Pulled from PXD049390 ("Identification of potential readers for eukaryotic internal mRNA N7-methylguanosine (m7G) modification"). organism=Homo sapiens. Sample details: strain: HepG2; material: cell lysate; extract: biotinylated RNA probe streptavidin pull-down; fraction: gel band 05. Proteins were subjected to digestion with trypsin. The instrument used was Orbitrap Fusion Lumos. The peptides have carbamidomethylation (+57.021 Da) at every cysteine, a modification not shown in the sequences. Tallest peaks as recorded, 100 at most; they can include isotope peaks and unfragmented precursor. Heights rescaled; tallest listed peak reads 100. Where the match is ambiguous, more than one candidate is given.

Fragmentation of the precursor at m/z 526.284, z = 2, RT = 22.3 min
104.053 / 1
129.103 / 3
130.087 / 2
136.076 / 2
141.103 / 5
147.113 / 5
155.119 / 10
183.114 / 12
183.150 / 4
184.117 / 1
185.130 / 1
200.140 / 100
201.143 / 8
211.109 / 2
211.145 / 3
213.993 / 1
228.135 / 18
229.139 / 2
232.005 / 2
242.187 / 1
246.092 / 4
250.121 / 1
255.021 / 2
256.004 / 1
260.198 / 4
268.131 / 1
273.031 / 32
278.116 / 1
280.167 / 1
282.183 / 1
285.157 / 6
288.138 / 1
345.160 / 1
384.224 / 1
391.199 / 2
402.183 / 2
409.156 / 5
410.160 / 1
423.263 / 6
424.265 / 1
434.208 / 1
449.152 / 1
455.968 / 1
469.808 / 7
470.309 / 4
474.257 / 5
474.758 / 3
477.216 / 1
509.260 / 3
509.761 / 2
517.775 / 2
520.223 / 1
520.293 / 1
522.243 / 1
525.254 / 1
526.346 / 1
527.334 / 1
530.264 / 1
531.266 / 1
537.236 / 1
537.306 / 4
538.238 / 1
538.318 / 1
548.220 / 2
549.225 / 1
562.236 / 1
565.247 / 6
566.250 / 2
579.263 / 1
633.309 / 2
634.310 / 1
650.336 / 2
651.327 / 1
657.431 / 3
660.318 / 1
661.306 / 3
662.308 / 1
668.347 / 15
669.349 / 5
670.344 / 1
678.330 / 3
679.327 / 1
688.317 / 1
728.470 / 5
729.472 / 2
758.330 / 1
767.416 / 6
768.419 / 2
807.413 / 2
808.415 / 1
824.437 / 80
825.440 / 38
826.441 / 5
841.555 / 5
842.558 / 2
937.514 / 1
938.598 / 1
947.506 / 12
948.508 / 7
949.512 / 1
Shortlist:
* NIGVMNYLK (99%)
Formula: C47H78N12O13S
Monoisotopic mass: 1050.5532 Da
Intensity explained: 65%
Protein's organism: Homo sapiens
Neutral mass: 1050.553 Da
Order not fixed by the main ion series: none
Marked peaks: 104.053 immonium M, 129.103 y1-H2O, 130.087 y1-NH3, 136.076 immonium Y, 147.113 y1, 200.140 a2, 201.143 a2 iso1, 211.109 b2-NH3, 228.135 b2, 229.139 b2 iso1, 242.187 y2-H2O, 246.092 int MN, 250.121 int NY-CO, 260.198 y2, 268.131 b3-NH3, 278.116 int NY, 285.157 b3, 288.138 int GVM, 345.160 int VMN, 384.224 b4, 391.199 int NYL, 402.183 int GVMN, 409.156 int MNY, 410.160 int MNY iso1, 423.263 y3, 424.265 y3 iso1, 517.775 prec-NH3 2+, 522.243 int MNYL, 537.306 y4, 651.327 y5-NH3, 668.347 y5, 669.349 y5 iso1, 767.416 y6, 768.419 y6 iso1, 807.413 y7-NH3, 808.415 y7-NH3 iso1, 824.437 y7, 825.440 y7 iso1, 826.441 y7 iso2, 937.514 y8